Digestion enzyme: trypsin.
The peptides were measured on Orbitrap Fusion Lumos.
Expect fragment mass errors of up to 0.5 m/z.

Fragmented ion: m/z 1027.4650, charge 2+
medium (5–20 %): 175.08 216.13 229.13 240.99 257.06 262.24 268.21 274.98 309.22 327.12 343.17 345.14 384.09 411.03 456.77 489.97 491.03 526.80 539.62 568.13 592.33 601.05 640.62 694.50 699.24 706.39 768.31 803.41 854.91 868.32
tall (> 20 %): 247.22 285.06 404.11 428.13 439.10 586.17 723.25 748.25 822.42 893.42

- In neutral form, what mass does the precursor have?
  Mass (neutral) 2052.915 Da, computed as (m/z − 1.00728) × 2.

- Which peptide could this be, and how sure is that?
  [-17.0265]-QYESQEEVGQAVHFYTR [0.99]

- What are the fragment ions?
  175.08 is y1; 247.22 is a2; 257.06 is b2-H2O; 274.98 is b2; 404.11 is b3; 439.10 is y3; 568.13 is y4-H2O; 586.17 is y4; 723.25 is y5; 748.25 is b6; 822.42 is y6; 893.42 is y7

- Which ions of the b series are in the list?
  b2, b3 and b6.

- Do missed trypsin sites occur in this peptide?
  Zero missed sites.

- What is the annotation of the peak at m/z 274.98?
  The peak at m/z 274.98 is the ion b2, which here means the first 2 residues (QY), charge 1+.